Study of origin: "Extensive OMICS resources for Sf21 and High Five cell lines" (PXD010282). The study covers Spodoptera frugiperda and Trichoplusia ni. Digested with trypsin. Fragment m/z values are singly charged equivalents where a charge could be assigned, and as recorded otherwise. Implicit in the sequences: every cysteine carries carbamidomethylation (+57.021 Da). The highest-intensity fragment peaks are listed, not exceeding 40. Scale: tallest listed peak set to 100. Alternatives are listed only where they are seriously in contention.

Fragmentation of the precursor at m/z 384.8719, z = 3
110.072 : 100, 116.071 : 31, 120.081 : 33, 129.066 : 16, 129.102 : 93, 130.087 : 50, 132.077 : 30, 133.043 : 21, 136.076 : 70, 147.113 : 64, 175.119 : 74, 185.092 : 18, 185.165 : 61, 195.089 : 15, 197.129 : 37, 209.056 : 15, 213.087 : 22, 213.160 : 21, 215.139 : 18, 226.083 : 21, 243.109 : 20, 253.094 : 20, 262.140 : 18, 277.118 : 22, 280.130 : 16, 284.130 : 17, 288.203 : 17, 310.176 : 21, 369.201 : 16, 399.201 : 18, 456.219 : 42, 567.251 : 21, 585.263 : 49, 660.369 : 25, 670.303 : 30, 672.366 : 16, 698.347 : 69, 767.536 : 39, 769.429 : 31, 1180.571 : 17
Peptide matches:
* NQLVLEGHDK	0.99
Elemental formula: C49H81N15O17
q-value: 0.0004
Precursor neutral mass: 1151.594 Da
Order taken from the database: N1-Q2, L3-V4
Labelled peaks: 110.072 -> Imm-H, 129.102 -> y1-H2O+, 130.087 -> y1-NH3+, 147.113 -> y1+, 226.083 -> b2-NH3+, 243.109 -> b2+, 262.140 -> y2+, 284.130 -> y5-H2O++, 399.201 -> y3+, 456.219 -> y4+, 567.251 -> y5-H2O+, 585.263 -> y5+, 698.347 -> y6+